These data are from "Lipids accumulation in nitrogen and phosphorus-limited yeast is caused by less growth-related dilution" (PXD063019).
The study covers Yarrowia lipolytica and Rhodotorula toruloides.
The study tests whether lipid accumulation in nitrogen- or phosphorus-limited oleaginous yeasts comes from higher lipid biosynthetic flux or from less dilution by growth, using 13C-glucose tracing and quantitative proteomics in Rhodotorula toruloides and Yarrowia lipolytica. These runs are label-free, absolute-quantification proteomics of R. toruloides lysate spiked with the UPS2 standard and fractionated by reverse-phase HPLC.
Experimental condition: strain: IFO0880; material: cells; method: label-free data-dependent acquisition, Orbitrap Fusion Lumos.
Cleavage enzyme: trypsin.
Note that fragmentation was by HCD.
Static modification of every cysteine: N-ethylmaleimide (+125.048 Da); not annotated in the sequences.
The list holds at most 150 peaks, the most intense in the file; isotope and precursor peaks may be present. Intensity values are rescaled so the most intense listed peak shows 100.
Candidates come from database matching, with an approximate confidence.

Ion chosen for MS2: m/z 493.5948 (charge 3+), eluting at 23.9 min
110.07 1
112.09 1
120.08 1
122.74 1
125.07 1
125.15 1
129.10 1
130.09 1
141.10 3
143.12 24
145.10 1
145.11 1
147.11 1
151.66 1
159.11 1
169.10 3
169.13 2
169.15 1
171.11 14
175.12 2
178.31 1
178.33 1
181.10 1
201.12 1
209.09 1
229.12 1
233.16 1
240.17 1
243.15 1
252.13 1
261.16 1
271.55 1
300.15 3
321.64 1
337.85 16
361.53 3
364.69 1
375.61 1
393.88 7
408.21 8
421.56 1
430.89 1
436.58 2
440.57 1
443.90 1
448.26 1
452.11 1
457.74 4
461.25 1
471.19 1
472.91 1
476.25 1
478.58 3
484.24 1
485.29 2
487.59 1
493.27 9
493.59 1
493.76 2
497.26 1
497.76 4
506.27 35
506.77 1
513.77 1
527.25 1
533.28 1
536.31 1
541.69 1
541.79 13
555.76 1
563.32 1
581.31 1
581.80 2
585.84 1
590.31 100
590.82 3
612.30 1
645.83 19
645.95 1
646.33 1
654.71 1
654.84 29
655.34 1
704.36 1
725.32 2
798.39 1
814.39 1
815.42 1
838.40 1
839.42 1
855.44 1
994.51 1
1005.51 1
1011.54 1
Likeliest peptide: AVEPAPVSNEGPRR
Match confidence: 0.99
Alternative assignments: none
Molecular formula: C62H103N21O21 | Error: -0.8 ppm | Cleavages seen: 10 of 13 | Measured neutral mass: 1477.763 Da | Stretches of unproven order: N9-E10, G11-R13
Labelled peaks:
175.12 y1 +R
485.29 y4 +GPR
243.15 y4++
364.69 y6++ +NE
815.42 y7 +S
408.21 y7++
457.74 y8++ +V
1011.54 y9 +P
506.27 y9++
541.79 y10++ +A
590.31 y11++ +P
393.88 y11+++
654.84 y12++ +E
704.36 y13++ +V
171.11 b2 +AV
300.15 b3 +E
798.39 y7-NH3
994.51 y9-NH3
497.26 y9-H2O++
497.76 y9-NH3++
533.28 y10-NH3++
581.31 y11-H2O++
581.80 y11-NH3++
645.83 y12-H2O++
143.12 a2
487.59 parent-H2O+++
493.59 parent+++
141.10 PA-CO internal
169.10 PA internal
201.12 VE-CO internal
229.12 VE internal
527.25 PVSNE internal
112.09 imm R-NH3
506.77 y9++ 13C
590.82 y11++ 13C
646.33 y12-H2O++ 13C
655.34 y12++ 13C